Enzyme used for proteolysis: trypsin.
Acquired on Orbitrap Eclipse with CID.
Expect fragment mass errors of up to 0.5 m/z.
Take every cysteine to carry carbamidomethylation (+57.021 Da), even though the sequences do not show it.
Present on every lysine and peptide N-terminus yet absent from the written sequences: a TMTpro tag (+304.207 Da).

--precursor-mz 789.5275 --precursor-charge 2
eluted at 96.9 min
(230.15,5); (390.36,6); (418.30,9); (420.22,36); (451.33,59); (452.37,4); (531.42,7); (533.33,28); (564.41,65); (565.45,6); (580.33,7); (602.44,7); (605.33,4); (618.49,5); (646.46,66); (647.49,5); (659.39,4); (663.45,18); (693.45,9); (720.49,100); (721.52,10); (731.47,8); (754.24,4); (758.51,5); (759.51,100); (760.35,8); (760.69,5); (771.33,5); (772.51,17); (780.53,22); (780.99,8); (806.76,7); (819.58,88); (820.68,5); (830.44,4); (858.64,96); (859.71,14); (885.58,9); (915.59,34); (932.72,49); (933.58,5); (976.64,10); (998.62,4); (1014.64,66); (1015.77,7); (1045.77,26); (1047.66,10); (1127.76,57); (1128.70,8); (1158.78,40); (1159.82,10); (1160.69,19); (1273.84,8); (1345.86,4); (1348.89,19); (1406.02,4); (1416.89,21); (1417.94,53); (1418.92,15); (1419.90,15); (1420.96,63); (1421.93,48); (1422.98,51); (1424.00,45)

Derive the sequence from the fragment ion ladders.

Precursor record: m/z 789.5275 | charge 2+ | neutral mass 1577.040 Da.

y ions, from the C-terminus, starting at water plus a proton (19.018):
y1 451.33: +432.31 = K(+304.21)
y2 564.41: +113.08 = L/I
y3 663.45: +99.04 = V
y4 720.49: +57.04 = G
y5 819.58: +99.09 = V
y6 932.72: +113.14 = L/I
y7 1045.77: +113.05 = L/I
y8 1158.78: +113.01 = L/I
Gap between the last y ion and the whole peptide (MH+): 419.27 = D with the terminal +304.21

b-ion ladder, read starting at the N-terminus, from a single proton (1.007):
b1 420.22: +419.21 = D with the terminal +304.21
b2 533.33: +113.11 = L/I
b3 646.46: +113.13 = L/I
b4 759.51: +113.05 = L/I
b5 858.64: +99.13 = V
b6 915.59: +56.95 = G
b7 1014.64: +99.05 = V
b8 1127.76: +113.12 = L/I
From the final b ion to the full peptide (MH+, water subtracted): 432.28 = K(+304.21)

Peptide match DLLIVGVLK; calc. mass 1577.041 Da. The mass differences alone cannot distinguish L from I.

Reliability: secure
Identified fragments: 420.22 is b1; 451.33 is y1; 452.37 is y1 isotope; 533.33 is b2; 564.41 is y2; 565.45 is y2 isotope; 618.49 is a3; 646.46 is b3; 647.49 is b3 isotope; 663.45 is y3; 720.49 is y4; 721.52 is y4 isotope; 731.47 is a4; 759.51 is b4; 760.35 is b4 isotope; 780.53 is precursor-H2O²⁺; 819.58 is y5; 820.68 is y5 isotope; 858.64 is b5; 859.71 is b5 isotope; 915.59 is b6; 932.72 is y6; 933.58 is y6 isotope; 1014.64 is b7; 1015.77 is b7 isotope; 1045.77 is y7; 1127.76 is b8; 1128.70 is b8 isotope; 1158.78 is y8; 1159.82 is y8 isotope